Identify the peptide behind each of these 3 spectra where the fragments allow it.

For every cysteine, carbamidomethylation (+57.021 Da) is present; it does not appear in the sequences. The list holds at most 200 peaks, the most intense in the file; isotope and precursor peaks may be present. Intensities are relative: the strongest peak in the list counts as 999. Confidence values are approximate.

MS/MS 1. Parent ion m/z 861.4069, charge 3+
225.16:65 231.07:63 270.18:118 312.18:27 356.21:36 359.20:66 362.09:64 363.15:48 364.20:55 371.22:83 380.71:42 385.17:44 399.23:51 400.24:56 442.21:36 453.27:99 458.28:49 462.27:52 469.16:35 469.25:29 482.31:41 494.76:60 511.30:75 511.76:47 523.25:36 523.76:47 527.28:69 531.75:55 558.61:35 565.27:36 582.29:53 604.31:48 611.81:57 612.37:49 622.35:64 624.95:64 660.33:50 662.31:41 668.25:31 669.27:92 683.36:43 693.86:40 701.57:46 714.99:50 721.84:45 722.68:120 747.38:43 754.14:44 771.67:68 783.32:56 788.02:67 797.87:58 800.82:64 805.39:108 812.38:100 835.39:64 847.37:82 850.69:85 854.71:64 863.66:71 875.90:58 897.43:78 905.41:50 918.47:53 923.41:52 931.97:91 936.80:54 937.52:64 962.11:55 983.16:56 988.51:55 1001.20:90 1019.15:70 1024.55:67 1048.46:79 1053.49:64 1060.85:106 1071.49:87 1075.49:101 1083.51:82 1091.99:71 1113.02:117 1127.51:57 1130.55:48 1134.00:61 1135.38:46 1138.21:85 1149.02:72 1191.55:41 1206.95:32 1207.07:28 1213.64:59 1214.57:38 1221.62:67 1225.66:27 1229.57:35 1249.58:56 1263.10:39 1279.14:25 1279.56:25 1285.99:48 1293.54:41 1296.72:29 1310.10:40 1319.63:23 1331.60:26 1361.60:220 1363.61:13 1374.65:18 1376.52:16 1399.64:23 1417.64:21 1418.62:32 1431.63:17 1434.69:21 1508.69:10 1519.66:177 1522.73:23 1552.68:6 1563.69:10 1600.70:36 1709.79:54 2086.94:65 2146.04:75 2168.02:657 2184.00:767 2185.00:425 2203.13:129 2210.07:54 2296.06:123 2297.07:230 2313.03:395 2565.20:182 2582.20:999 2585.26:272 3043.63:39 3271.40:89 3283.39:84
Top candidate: none found

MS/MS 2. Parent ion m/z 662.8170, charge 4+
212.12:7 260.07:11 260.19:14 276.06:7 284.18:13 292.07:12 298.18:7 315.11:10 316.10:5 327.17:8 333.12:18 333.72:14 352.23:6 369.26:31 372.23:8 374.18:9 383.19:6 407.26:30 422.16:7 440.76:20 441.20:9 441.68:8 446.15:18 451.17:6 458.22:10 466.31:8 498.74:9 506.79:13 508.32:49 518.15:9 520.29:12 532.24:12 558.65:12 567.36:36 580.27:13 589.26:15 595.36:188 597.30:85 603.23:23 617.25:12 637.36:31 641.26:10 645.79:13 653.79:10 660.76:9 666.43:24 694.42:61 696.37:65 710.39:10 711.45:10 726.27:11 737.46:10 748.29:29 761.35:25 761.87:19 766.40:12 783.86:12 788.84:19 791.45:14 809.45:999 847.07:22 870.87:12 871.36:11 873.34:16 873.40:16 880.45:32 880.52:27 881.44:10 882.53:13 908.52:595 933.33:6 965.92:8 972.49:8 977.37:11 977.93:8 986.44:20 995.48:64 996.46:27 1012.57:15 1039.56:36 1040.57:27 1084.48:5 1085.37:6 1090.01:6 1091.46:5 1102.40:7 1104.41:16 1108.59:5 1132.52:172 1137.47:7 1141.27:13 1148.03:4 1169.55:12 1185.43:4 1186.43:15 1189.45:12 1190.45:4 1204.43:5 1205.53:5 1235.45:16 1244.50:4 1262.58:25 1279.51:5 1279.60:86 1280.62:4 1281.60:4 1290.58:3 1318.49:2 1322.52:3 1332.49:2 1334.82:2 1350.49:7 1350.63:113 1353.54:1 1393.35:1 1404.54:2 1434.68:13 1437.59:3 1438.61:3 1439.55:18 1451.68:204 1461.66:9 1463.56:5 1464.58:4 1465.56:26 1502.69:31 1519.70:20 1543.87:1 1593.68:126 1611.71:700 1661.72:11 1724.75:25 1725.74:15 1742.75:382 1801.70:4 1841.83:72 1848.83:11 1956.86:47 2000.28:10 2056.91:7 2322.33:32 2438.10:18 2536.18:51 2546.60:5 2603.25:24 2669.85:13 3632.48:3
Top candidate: LVRPEVDVM[+15.9949]CT[-18.0106]AFHDNEETFLK [0.90]
Ion assignments: 260.19 -> y2, 407.26 -> y3, 508.32 -> y4, 637.36 -> y5, 766.40 -> y6, 880.45 -> y7, 995.48 -> y8, 1132.52 -> y9, 1279.60 -> y10, 1350.63 -> y11, 1593.68 -> y13, 870.87 -> y14^2, 977.93 -> y16^2, 369.26 -> b3, 466.31 -> b4, 595.36 -> b5, 298.18 -> b5^2, 694.42 -> b6, 809.45 -> b7, 908.52 -> b8, 1262.58 -> y10-NH3, 788.84 -> y13-NH3^2, 352.23 -> b3-NH3, 791.45 -> b7-H2O, 1280.62 -> b11-H2O, 1281.60 -> b11-NH3, 567.36 -> a5, 666.43 -> a6, 880.52 -> a8, 315.11 -> int(CT[-18.0106]A), 441.20 -> int(PEVD)

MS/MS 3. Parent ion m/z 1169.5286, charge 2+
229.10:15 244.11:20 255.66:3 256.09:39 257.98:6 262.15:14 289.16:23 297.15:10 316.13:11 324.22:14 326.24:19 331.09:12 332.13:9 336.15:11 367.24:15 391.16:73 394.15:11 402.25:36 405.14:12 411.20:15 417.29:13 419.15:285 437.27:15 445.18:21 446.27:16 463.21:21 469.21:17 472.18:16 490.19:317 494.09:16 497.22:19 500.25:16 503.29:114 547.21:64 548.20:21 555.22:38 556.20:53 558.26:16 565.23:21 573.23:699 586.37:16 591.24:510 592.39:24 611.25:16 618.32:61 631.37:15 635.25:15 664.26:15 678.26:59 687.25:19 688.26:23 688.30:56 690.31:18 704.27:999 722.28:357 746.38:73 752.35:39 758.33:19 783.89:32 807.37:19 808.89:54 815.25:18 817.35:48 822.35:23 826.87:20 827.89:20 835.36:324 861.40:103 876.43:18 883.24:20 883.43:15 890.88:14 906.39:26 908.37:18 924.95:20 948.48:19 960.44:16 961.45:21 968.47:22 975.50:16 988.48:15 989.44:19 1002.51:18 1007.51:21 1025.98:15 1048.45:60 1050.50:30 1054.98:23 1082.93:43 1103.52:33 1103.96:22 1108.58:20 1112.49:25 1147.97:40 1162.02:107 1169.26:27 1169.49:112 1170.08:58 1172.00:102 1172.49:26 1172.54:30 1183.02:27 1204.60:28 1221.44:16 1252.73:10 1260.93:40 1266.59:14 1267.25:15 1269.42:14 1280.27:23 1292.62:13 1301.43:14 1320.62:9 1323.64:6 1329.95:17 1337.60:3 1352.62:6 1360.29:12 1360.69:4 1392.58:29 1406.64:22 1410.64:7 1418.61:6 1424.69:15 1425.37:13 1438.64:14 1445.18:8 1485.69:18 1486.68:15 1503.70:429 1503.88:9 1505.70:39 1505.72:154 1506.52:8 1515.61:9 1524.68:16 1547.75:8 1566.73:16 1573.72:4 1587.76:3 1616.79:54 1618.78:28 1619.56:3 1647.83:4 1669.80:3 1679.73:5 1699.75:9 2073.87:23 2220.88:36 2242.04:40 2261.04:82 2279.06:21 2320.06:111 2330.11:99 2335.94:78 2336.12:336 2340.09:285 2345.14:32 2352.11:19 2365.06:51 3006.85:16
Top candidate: [+26.0157]-NDYATMLPDSTEIDQDTINR [0.90]
Ion assignments: 289.16 -> y2, 402.25 -> y3, 503.29 -> y4, 618.32 -> y5, 746.38 -> y6, 861.40 -> y7, 1103.52 -> y9, 1204.60 -> y10, 1406.64 -> y12, 1503.70 -> y13, 752.35 -> y13^2, 1616.79 -> y14, 808.89 -> y14^2, 924.95 -> y16^2, 960.44 -> y17^2, 256.09 -> b2, 419.15 -> b3, 490.19 -> b4, 591.24 -> b5, 722.28 -> b6, 835.36 -> b7, 1485.69 -> y13-H2O, 472.18 -> b4-H2O, 573.23 -> b5-H2O, 704.27 -> b6-H2O, 817.35 -> b7-H2O, 391.16 -> a3, 807.37 -> a7

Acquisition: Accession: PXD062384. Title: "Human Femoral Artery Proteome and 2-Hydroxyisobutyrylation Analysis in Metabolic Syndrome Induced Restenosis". Derived from Homo sapiens. Peptides were generated by digestion with trypsin. The measurements were made on timsTOF Pro. Fragment peaks have been charge-reduced to 1+ wherever their charge could be determined.